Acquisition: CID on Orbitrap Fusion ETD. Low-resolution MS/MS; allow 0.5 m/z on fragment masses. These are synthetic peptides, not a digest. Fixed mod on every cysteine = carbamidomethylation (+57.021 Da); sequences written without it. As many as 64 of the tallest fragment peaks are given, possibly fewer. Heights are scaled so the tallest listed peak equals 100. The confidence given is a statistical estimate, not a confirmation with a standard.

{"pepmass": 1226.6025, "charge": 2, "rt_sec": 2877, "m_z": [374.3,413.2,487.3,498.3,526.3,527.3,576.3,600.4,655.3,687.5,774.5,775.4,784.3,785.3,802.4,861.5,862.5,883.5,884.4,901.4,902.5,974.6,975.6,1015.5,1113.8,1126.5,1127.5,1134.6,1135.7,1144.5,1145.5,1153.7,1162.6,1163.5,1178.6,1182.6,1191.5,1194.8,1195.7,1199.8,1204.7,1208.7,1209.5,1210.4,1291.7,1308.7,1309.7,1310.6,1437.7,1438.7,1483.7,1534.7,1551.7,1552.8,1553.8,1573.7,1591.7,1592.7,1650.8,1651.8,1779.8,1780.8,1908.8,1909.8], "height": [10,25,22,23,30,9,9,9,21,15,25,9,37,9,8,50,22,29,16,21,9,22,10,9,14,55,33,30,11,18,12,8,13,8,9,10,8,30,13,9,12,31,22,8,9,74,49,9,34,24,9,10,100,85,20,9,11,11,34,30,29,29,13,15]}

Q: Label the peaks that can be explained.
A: {"487.3": "y4", "600.4": "y5 +L", "687.5": "y6 +S", "774.5": "y7 +S", "861.5": "y8 +S", "974.6": "y9 +L", "1134.6": "y10 +C", "1308.7": "y12 +SS", "1437.7": "y13 +E", "1551.7": "y14 +N", "1650.8": "y15 +V", "1779.8": "y16 +E", "1908.8": "y17 +E", "1113.8": "y20 2+ +FGL", "802.4": "b7", "901.4": "b8 +V", "1015.5": "b9 +N", "1144.5": "b10 +E", "1591.7": "b14", "1204.7": "y11-NH3", "1291.7": "y12-NH3", "1534.7": "y14-NH3", "413.2": "b4-H2O", "526.3": "b5-H2O", "655.3": "b6-H2O", "784.3": "b7-H2O", "883.5": "b8-H2O", "1126.5": "b10-H2O", "1573.7": "b14-H2O", "374.3": "y3 or b3", "527.3": "b5-H2O M+1", "775.4": "y7 M+1", "785.3": "b7-H2O M+1", "862.5": "y8 M+1", "884.4": "b8-H2O M+1", "902.5": "b8 M+1", "975.6": "y9 M+1", "1127.5": "b10-H2O M+1", "1135.7": "y10 M+1", "1145.5": "b10 M+1", "1309.7": "y12 M+1", "1438.7": "y13 M+1", "1552.8": "y14 M+1", "1592.7": "b14 M+1", "1651.8": "y15 M+1", "1780.8": "y16 M+1", "1909.8": "y17 M+1"}

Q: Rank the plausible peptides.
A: EPFGLEEVNESSCLSSSLLINK
Reliability: 0.99
Next best: none found

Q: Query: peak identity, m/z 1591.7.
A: Ion b14 is the peak at m/z 1591.7: the first 14 residues (EPFGLEEVNESSCL), charge 1+.

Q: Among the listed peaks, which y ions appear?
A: y4, y5, y6, y7, y8, y9, y10, y12, y13, y14, y15, y16, y17 and y20.

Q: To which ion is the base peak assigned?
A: Ion y14 is the peak at m/z 1551.7: the last 14 residues (NESSCLSSSLLINK), charge 1+.